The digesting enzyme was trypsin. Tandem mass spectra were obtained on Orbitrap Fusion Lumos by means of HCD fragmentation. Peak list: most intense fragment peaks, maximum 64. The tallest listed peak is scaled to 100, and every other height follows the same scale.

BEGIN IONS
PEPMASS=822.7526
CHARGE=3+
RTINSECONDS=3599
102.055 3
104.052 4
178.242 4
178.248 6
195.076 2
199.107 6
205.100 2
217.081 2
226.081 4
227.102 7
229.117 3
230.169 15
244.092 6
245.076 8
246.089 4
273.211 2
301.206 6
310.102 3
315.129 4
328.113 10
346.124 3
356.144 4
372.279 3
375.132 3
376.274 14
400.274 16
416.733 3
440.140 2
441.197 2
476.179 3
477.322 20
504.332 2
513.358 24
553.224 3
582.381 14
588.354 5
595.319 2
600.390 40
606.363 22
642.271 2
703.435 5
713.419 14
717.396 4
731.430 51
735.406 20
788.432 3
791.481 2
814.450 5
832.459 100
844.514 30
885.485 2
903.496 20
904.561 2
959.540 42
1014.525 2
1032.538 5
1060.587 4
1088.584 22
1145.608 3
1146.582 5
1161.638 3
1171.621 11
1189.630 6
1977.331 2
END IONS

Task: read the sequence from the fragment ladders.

Precursor: m/z 822.7526; charge: 3+; neutral mass: 2465.236 Da.

y ladder (C-terminus first), start = water + proton (19.018):
y1 376.274: +357.256 = K(+229.16)
y2 477.322: +101.048 = T
y3 606.363: +129.041 = E
y4 735.406: +129.043 = E
y5 832.459: +97.053 = P
y6 903.496: +71.037 = A
y7 1032.538: +129.042 = E
y8 1146.582: +114.044 = N
Remaining mass between the last y ion and MH+: 1319.66 = residues left unassigned

With a proton (1.007) as the starting point, the b ladder from the N-terminus reads:
b1 301.206: +300.199 = A with the terminal +229.16
b2 400.274: +99.068 = V
b3 513.358: +113.084 = L/I
b4 600.390: +87.032 = S
b5 731.430: +131.040 = M
b6 844.514: +113.084 = L/I
b7 959.540: +115.026 = a mass that would fit D
b8 1088.584: +129.044 = E
b9 1189.630: +101.046 = T

From b 1189.630, y 1146.582 and the neutral mass: 131.04 = M

Partial sequence: [+229.1629]-AVLSML(115.026 Da)ETMNEAPEETK[+229.1629]. Each L may be isoleucine.

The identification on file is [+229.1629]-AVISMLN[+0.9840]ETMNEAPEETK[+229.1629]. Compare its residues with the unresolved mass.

The gap of 115.026 is N[+0.9840], calculated 115.027.
Total: 2465.244 Da calculated, 2465.236 Da from the precursor.

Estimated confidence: 0.99
Fragment matches: immonium E (102.06), immonium M (104.05), PE-CO internal (199.11), N[+0.9840]E-CO internal (217.08), NE-H2O internal (226.08), PE internal (227.10), LN[+0.9840] internal (229.12), cleaved tag (230.17), NE internal (244.09), N[+0.9840]E internal (245.08), MN internal (246.09), a1 (273.21), b1 (301.21), NEA internal (315.13), N[+0.9840]ET-H2O internal (328.11), N[+0.9840]ET internal (346.12), PEE internal (356.14), a2 (372.28), MNE internal (375.13), y1 (376.27), b2 (400.27), y5²⁺ (416.73), ETMN internal (476.18), y2 (477.32), b3 (513.36), b4-H2O (582.38), y3-H2O (588.35), b4 (600.39), y3 (606.36), a5 (703.44), b5-H2O (713.42), y4-H2O (717.40), b5 (731.43), y4 (735.41), y5-H2O (814.45), y5 (832.46), b6 (844.51), y6-H2O (885.49), y6 (903.50), b7 (959.54), y7-H2O (1014.53), y7 (1032.54), a8 (1060.59), b8 (1088.58), y8 (1146.58), a9 (1161.64), b9-H2O (1171.62), b9 (1189.63)